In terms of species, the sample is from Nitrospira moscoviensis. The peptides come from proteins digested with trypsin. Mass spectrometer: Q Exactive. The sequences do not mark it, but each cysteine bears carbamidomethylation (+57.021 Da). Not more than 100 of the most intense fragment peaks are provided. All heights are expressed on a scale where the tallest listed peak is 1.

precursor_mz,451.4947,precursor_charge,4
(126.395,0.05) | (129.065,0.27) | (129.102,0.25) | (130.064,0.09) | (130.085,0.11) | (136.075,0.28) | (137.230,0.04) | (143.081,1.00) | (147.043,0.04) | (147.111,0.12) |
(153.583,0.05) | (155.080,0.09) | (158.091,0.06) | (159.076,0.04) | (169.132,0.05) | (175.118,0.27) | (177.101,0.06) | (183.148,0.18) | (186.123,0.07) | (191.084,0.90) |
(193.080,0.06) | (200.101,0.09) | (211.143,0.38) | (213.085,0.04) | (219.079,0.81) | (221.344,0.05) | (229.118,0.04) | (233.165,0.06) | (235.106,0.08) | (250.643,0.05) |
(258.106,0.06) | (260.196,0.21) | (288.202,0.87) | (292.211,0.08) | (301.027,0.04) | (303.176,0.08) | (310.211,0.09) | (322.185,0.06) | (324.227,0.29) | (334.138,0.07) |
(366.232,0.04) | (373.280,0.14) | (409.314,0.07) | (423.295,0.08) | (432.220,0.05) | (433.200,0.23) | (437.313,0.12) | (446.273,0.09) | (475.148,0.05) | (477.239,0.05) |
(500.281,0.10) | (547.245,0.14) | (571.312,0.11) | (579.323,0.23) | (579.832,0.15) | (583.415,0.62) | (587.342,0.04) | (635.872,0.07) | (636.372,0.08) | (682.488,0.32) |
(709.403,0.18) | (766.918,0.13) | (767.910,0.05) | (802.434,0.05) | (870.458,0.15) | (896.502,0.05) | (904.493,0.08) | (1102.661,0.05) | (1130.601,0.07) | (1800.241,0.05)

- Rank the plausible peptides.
  AGAADFLPRPVHAPDLR (confidence 99%)

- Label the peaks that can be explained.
  y1 175.118; y2 288.202; y4 500.281; y4^2+ 250.643; y5 571.312; y8 904.493; y10^2+ 579.323; y11^2+ 635.872; y12^2+ 709.403; y13^2+ 766.918; y14^2+ 802.434; b2 129.065; b3 200.101; y1-17 158.091; int AAD 258.106; int ADF 334.138; y11^2+ iso1 636.372